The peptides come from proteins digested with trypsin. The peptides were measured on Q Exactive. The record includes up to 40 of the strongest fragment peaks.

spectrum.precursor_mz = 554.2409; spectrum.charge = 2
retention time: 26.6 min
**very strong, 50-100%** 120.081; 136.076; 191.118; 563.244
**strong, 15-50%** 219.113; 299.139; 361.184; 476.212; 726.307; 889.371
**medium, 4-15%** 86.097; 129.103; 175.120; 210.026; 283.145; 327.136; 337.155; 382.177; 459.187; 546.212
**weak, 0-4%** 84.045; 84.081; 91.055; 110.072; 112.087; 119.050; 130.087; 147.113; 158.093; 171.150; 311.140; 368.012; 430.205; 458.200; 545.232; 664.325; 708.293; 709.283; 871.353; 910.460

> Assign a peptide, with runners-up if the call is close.
1) AFYYSN(deam)GER (0.99)

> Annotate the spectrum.
175.120: y1 +R, 361.184: y3 +GE, 476.212: y4 +N(deam), 563.244: y5 +S, 726.307: y6 +Y, 889.371: y7 +Y, 219.113: b2 +AF, 382.177: b3 +Y, 158.093: y1-NH3, 458.200: y4-H2O, 459.187: y4-NH3, 546.212: y5-NH3, 708.293: y6-H2O, 709.283: y6-NH3, 871.353: y7-H2O, 191.118: a2, 283.145: int. FY-CO, 299.139: int. YY-CO, 311.140: int. FY, 327.136: int. YY, 84.045: imm(E-H2O), 112.087: imm(R-NH3), 120.081: imm(F), 136.076: imm(Y)

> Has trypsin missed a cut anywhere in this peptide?
Missed cleavages: none.

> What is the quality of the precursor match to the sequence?
m/z (calc) = 554.2407; error = +0.3 ppm.

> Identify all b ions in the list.
b2 and b3.